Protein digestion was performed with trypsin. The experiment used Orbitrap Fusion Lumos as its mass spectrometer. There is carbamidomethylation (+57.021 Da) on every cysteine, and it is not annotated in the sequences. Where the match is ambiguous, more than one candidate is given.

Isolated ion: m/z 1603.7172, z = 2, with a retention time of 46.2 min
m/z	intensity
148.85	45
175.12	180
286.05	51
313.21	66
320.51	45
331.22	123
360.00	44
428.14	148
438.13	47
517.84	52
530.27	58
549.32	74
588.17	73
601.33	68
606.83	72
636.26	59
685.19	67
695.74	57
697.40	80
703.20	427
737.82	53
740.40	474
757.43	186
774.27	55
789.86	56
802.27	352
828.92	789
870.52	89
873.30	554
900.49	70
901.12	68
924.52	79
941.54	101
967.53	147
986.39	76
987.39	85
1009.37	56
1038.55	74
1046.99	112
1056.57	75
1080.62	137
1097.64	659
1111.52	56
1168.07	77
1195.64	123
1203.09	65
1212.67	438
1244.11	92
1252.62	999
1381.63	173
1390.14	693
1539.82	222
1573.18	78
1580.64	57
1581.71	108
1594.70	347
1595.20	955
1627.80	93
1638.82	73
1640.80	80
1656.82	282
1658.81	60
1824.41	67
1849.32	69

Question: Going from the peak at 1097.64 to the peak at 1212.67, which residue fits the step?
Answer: It works out to 115.03, which fits aspartate (D) (residue mass 115.03).

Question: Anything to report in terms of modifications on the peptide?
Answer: Yes, it has cyclisation to pyroglutamate on the N-terminus.

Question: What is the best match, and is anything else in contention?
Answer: [Gln->pyro-Glu]-QNSDCDVAIQGYTDASGNDDINIPLSERR, confident, 99%

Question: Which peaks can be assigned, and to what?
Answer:
* 175.12 = y1
* 331.22 = y2
* 757.43 = y6
* 870.52 = y7
* 1097.64 = y9
* 1212.67 = y10
* 1656.82 = y15
* 828.92 = y15++
* 1046.99 = y19++
* 1203.09 = y22++
* 1252.62 = y23++
* 1390.14 = y25++
* 428.14 = b4
* 588.17 = b5
* 703.20 = b6
* 802.27 = b7
* 873.30 = b8
* 986.39 = b9
* 313.21 = y2-H2O
* 530.27 = y4-NH3
* 740.40 = y6-NH3
* 967.53 = y8-NH3
* 1080.62 = y9-NH3
* 1195.64 = y10-NH3
* 1638.82 = y15-H2O
* 1244.11 = y23-NH3++
* 1381.63 = y25-NH3++
* 685.19 = b6-H2O
* 774.27 = a7
* 1594.70 = precursor-H2O++
* 1595.20 = precursor-NH3++
* 987.39 = b9 M+1

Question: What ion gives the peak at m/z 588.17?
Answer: The annotation at m/z 588.17 is b5, which stands for the first 5 residues (QNSDC), charge 1+.

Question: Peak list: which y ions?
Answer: y1, y2, y6, y7, y9, y10, y15, y19, y22, y23 and y25.

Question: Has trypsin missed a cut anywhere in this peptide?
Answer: The sequence shows 1: after R28.

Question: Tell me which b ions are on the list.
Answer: b4, b5, b6, b7, b8 and b9.